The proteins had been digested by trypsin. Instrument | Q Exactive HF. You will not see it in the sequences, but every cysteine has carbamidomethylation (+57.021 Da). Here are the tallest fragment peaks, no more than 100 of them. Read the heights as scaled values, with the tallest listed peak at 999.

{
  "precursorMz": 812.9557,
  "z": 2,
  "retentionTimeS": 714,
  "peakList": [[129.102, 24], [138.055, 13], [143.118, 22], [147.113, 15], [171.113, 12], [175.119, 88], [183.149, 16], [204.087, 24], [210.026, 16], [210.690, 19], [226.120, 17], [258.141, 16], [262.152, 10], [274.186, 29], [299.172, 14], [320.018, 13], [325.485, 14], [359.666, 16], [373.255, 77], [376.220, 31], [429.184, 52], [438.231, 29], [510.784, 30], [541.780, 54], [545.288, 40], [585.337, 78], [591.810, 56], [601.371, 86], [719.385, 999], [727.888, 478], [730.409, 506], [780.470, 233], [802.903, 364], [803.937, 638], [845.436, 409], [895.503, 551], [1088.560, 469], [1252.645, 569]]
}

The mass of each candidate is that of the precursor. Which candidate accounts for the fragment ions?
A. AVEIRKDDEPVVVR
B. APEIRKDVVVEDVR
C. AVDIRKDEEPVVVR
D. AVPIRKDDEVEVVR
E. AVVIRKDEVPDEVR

Option: D; peptide: AVPIRKDDEVEVVR. A count of matched b and y ions gives 6 for A, 2 for B, 6 for C, 11 for D and 4 for E.

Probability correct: 0.99
What each peak is:
143.118	a2
171.113	b2
175.119	y1
274.186	y2
373.255	y3
601.371	y5
719.385	y12-17(2+)
730.409	y6
780.470	b7
803.937	precursor-18(2+)
845.436	y7
895.503	b8
1088.560	y9
1252.645	b11